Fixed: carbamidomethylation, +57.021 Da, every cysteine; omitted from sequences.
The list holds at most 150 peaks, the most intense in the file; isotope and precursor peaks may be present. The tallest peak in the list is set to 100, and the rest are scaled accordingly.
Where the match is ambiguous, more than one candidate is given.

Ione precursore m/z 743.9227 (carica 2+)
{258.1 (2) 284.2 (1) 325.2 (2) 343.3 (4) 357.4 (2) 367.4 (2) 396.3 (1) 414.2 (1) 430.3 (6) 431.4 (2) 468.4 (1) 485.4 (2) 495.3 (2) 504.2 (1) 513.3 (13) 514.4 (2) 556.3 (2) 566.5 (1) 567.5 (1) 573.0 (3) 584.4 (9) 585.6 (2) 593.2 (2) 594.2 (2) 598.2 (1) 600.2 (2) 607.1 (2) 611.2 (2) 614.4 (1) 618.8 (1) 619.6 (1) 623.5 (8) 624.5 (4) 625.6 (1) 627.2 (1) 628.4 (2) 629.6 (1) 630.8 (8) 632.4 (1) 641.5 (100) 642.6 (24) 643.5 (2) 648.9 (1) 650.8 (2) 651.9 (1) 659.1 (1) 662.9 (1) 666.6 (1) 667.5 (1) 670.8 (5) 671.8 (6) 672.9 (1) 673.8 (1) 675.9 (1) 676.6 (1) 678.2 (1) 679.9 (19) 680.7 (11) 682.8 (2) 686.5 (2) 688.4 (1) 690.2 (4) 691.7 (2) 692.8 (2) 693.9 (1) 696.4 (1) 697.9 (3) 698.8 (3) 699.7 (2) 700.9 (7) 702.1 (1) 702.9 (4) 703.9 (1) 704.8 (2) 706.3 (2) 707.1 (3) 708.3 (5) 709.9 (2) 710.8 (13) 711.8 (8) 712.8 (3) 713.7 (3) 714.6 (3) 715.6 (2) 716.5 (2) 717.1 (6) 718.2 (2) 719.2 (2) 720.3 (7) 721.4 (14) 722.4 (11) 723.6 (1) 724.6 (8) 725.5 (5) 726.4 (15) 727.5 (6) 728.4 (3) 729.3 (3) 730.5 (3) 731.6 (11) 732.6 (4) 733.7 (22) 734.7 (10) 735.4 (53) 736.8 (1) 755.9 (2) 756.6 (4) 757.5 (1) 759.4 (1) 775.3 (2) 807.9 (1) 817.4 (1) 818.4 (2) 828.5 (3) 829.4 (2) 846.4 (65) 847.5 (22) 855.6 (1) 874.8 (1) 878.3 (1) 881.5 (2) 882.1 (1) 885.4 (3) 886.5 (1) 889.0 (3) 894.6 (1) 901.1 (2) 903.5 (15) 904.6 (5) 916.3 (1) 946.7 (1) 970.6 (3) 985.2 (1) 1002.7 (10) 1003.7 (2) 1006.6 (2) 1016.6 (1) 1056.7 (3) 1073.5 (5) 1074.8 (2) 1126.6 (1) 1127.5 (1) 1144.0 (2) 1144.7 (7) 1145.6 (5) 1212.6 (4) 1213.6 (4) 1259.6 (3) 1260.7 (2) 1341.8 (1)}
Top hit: KVDAAVFDPLRQK
Confidence: very strong, 99%
Modifications: none
Chemical formula: C67H111N19O19
Calculated mass: 1485.8304 Da
Bond coverage: 6 of 12
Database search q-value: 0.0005
From protein: Macrophage metalloelastase (Mmp12, P34960)
Protein positions: 383-395
Precursor neutral mass: 1485.831 Da
Order taken from the database: V2-D3, P9-K13
Fragment assignments:
mz,ion
641.5,y5
846.4,b8
735.4,prec-H2O++
642.6,y5 isotope
847.5,b8 isotope
679.9,y12++
903.5,y7
731.6,b7
1002.7,y8
584.4,b6
623.5,y5-H2O
1144.7,y10
904.6,y7 isotope
1145.6,y10 isotope
343.3,b3
732.6,b7 isotope
573.0,y10++
828.5,b8-H2O
1003.7,y8 isotope
485.4,b5
556.3,a6
585.6,b6 isotope

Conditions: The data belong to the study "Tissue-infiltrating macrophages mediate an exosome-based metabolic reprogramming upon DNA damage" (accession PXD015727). The biological source of the sample is Mus musculus. Experimental condition: run type: fraction series; material: bone marrow-derived macrophage conditioned medium; medium: serum-free medium; time: 24 hours culture; extract: SDS-PAGE gel slices, in-gel trypsin digest. The peptides come from proteins digested with trypsin. The peptides were measured on LTQ Orbitrap. The fragment scans are low resolution (about ±0.5 m/z).